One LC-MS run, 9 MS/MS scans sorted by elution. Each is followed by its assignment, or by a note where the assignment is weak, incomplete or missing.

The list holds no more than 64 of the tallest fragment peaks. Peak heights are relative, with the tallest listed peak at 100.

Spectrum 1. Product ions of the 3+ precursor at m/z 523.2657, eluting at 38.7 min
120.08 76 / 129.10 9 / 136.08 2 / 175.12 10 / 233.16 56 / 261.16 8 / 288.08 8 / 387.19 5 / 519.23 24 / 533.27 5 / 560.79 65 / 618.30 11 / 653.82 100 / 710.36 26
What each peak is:
- imm. F, 120.08
- y1+, 175.12
- a2+, 233.16
- b2+, 261.16
- y4+, 533.27
- y9++, 560.79
- y10++, 618.30
- y11++, 653.82
- y12++, 710.36
ID: FLADSRDTKTQER via the M+1 peak (very high, 99%)
Formula: C65H107N21O24
Calculated monoisotopic mass: 1565.7798 Da
Explained intensity: 88%
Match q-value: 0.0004
Precursor neutral mass: 1566.775 Da (M+1 peak)

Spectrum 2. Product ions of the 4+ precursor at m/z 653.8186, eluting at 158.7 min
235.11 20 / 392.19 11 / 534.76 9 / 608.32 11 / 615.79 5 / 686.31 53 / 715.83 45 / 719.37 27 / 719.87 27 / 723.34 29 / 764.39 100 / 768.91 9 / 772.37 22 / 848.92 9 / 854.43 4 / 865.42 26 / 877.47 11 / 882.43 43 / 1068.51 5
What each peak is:
- int(YA), 235.11
- b7++, 392.19
- b9++, 534.76
- y6+, 608.32
- y11++, 615.79
- b6+, 686.31
- y13++, 715.83
- y7+, 723.34
- y14++, 772.37
- y15++, 865.42
- b8+, 882.43
- b9+, 1068.51
ID: LRDDGEPVWLAEYESKN[Deamidated]GYAAAR via the M+1 peak (high, 90%)
Formula: C115H171N31O39
Calculated monoisotopic mass: 2610.2350 Da
Explained intensity: 60%
Precursor neutral mass: 2611.245 Da (M+1 peak)

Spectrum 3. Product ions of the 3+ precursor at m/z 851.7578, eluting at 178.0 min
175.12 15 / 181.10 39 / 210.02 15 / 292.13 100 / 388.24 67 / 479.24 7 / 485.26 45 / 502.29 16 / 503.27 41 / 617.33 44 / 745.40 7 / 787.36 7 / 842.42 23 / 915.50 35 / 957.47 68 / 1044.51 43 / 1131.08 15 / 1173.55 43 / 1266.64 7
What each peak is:
- b2+, 292.13
- y8++, 479.24
- int(ELIE), 485.26
- y5+, 617.33
- y6+, 745.40
- y7-H2O+, 842.42
- y8+, 957.47
- y9+, 1044.51
- y20++, 1131.08
- y10+, 1173.55
- b11+, 1266.64
ID: YQLGSEFKAELIESPDQPEMLK via the M+1 peak (high, 90%)
Formula: C114H178N26O38S
Calculated monoisotopic mass: 2551.2516 Da
Explained intensity: 63%
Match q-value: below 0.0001
Precursor neutral mass: 2552.252 Da (M+1 peak)

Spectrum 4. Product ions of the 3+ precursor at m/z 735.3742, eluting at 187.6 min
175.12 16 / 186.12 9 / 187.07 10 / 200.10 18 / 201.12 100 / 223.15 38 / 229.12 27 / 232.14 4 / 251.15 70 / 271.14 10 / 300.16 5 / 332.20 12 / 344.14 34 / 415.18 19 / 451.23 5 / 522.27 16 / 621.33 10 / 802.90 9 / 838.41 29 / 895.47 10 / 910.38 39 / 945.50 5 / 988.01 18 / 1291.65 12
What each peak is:
- int(DA), 187.07
- int(QA), 200.10
- a2+, 201.12
- b2+, 229.12
- int(IDA), 300.16
- b3+, 344.14
- b4+, 415.18
- y14++, 802.90
- y15++, 838.41
- y8+, 945.50
- y18++, 988.01
- y11+, 1291.65
ID: DIDALAAELSMQQANDTLRK via the M+1 peak (high, 90%)
Formula: C91H155N27O34S
Calculated monoisotopic mass: 2202.0950 Da
Explained intensity: 54%
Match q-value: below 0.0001
Precursor neutral mass: 2203.101 Da (M+1 peak)

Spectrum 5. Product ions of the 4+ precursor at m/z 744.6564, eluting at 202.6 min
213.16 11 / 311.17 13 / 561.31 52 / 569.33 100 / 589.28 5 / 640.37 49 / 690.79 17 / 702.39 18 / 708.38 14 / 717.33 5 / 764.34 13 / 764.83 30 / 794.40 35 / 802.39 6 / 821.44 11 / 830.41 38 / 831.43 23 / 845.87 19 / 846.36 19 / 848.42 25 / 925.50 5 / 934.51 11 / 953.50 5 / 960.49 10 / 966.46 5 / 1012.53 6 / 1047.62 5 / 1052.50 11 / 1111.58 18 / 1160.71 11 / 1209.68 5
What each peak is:
- y5+, 569.33
- b5-H2O+, 589.28
- y6+, 640.37
- b7+, 821.44
- b8+, 934.51
- y10+, 1012.53
- b9+, 1047.62
- b10+, 1160.71
ID: HLQMPTLLLIGDKDTTAIGSDIAPPEVK via the M+2 peak (high, 90%)
Formula: C132H221N33O42S
Calculated monoisotopic mass: 2972.5893 Da
Explained intensity: 33%
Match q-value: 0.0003
Precursor neutral mass: 2974.596 Da (M+2 peak)

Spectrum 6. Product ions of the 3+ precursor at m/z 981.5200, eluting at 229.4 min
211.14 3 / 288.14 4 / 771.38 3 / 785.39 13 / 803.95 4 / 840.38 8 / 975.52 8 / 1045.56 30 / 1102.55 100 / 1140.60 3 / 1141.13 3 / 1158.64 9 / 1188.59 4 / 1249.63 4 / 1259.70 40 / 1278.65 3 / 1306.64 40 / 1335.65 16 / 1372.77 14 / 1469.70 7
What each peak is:
- b3+, 288.14
- b13++, 785.39
- y14++, 803.95
- precursor-NH3+++, 975.52
- y9+, 1045.56
- y19++, 1140.60
- y10+, 1158.64
- b10+, 1188.59
- y11+, 1259.70
- b11+, 1335.65
- y12+, 1372.77
ID: VGMVFQHFELFPHLTITENLTIAQR via the M+1 peak (high, 90%)
Formula: C136H209N35O36S
Calculated monoisotopic mass: 2940.5320 Da
Explained intensity: 46%
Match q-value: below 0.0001
Precursor neutral mass: 2941.538 Da (M+1 peak)

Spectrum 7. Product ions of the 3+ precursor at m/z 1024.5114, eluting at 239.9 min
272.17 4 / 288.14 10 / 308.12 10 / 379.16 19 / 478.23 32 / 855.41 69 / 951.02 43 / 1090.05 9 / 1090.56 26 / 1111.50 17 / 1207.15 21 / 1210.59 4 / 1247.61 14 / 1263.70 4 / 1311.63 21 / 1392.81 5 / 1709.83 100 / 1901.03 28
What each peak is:
- int(SGY), 308.12
- int(SGYA), 379.16
- b5+, 478.23
- y15++, 855.41
- y19++, 1090.05
- y19++ isotope, 1090.56
- y9+, 1111.50
- y10+, 1210.59
- y22++, 1247.61
- y11+, 1311.63
- y15+, 1709.83
ID: VSGYAVSEVLDQLPGMLTVDEQQEGHLR via the M+1 peak (high, 90%)
Formula: C132H212N36O46S
Calculated monoisotopic mass: 3069.5077 Da
Explained intensity: 74%
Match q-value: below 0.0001
Precursor neutral mass: 3070.512 Da (M+1 peak)

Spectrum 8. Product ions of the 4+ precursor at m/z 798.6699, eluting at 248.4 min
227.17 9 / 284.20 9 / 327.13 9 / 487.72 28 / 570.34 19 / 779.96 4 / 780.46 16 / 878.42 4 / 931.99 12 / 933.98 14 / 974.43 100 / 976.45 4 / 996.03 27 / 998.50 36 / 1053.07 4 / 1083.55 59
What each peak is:
- int(LL), 227.17
- y8++, 487.72
- b5+, 570.34
- b17++, 931.99
- y8+, 974.43
- b18++, 996.03
ID: KAWAIPVLLFGAHWGSQQLLPSDADQWR via the M+1 peak (low, 55%)
Precursor neutral mass: 3190.650 Da (M+1 peak)

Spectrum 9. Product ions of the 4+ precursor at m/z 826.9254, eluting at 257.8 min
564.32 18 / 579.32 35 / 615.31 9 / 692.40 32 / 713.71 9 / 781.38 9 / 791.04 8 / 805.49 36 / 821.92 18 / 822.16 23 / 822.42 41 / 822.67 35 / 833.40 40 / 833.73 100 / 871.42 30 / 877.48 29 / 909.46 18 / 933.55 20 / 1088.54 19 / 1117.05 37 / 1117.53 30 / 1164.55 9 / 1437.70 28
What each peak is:
- y10++, 564.32
- y5+, 579.32
- y6+, 692.40
- y20+++, 713.71
- y7+, 805.49
- precursor-H2O++++, 821.92
- precursor-NH3++++, 822.16
- precursor-NH3++++ isotope, 822.42
- precursor-NH3++++ 2nd isotope, 822.67
- b23+++, 833.40
- b23+++ isotope, 833.73
- y8+, 933.55
- b20++, 1088.54
- b21++, 1117.05
- b10+, 1164.55
ID: TLDTFRSDLDALRDAIAEGDGHQLLGVFTR via the M+2 peak (low, 60%)
Precursor neutral mass: 3303.672 Da (M+2 peak)

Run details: Sample origin: Pseudomonas putida KT2440. Conditions of this sample: strain: PaW85 (KT2440 isogenic); material: whole cells; genotype: truA deletion; medium: M9 glucose + casamino acids; time: mid-log phase. Protein digestion was performed with trypsin. Spectra were acquired on LTQ Orbitrap XL.